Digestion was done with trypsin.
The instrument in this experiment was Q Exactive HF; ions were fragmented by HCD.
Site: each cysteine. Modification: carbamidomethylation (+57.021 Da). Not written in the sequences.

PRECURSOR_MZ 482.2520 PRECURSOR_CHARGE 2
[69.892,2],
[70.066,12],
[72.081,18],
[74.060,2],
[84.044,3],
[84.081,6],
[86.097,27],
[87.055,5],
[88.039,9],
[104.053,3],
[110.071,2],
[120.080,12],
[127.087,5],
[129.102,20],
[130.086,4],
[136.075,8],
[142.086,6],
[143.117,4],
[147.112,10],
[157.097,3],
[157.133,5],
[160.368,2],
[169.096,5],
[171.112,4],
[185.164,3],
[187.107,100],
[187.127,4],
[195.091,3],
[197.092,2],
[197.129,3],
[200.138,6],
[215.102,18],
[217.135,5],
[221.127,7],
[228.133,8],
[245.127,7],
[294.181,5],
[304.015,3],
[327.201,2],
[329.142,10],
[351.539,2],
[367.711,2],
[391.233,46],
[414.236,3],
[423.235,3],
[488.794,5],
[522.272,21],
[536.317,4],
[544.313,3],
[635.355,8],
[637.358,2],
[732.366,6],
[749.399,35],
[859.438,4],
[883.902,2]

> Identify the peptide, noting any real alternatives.
DVNIMPFK
Confidence: 0.99

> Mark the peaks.
187.107 is a2, 391.233 is y3, 749.399 is y6, 86.097 is immonium L/I, 522.272 is y4, 129.102 is y1-H2O, 72.081 is immonium V, 215.102 is b2, 120.080 is immonium F, 70.066 is immonium P, 329.142 is b3, 147.112 is y1, 88.039 is a1, 228.133 is int. NI, 635.355 is y5, 245.127 is int. PF, 732.366 is y6-NH3, 200.138 is int. NI-CO, 84.081 is immonium K-NH3, 87.055 is immonium N, 294.181 is y2, 217.135 is int. PF-CO, 130.086 is y1-NH3, 104.053 is immonium M, 327.201 is int. VNI, 197.092 is b2-H2O

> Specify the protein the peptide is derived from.
Chaperone protein DnaK (dnaK, A0A1E3US63, Shewanella xiamenensis), residues 84 to 91.

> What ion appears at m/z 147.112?
Identity of m/z 147.112: y1 - the last residue (K), charge 1+.